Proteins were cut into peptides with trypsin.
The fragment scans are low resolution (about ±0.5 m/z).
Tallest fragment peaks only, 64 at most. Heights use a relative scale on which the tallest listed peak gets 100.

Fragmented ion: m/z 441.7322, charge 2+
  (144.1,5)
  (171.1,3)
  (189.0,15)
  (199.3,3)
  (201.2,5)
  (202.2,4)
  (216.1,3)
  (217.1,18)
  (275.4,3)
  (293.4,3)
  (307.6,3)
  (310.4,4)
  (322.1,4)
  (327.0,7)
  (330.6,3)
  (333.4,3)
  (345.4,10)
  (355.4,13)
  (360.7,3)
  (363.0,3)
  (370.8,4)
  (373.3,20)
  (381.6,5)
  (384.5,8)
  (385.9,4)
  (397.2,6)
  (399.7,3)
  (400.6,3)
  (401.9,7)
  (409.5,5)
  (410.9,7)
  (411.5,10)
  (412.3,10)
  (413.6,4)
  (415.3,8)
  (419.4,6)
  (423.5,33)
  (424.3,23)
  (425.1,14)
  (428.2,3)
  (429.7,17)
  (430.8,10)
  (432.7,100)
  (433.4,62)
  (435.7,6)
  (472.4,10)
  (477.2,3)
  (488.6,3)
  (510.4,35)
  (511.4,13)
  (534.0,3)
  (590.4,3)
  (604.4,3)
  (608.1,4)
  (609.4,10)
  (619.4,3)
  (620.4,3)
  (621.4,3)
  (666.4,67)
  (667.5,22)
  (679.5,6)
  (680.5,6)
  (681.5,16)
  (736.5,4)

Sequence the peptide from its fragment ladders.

Precursor: m/z 441.7322; charge: 2+; neutral mass: 881.450 Da.

Reading the y ions from the C-terminus, with water plus a proton (19.018) as the start:
y2 310.4: +291.4 = tentatively K/Q + Y, order unknown
y3 411.5: +101.1 = T
y4 510.4: +98.9 = V
y5 609.4: +99.0 = V
y6 666.4: +57.0 = G
Going from the last y ion to the whole peptide (MH+): 216.1 = tentatively C + L/I, or D + T, or E + S, order unknown

With a proton (1.007) as the starting point, the b ladder from the N-terminus reads:
b2 217.1: +216.1 = tentatively C + L/I, or D + T, or E + S, order unknown
b? 373.3: +156.2 = tentatively R, or G + V, order unknown
b? 472.4: +99.1 = V
b? 736.5: +264.1 = tentatively T + Y, order unknown
The whole peptide (MH+ - H2O) lies 127.9 above the last b ion, matching K/Q

Across the two ladders, b 736.5 to the complement of y 310.4: 163.4 = Y

So far the sequence reads [gap 216.1]GVVTY(K/Q), with masses in place of the unread parts.

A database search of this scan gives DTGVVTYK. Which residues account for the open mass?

The gap of 216.1 is DT, calculated 216.075.
Peptide mass: 881.449 Da (calculated).

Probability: 99%
Fragment ions: a2 at 189.0, b2 at 217.1, y2 at 310.4, b4 at 373.3, y7²⁺ at 384.5, y3 at 411.5, precursor-H2O²⁺ at 432.7, b5 at 472.4, y4 at 510.4, y4+i at 511.4, y5 at 609.4, y6 at 666.4, y6+i at 667.5, b7 at 736.5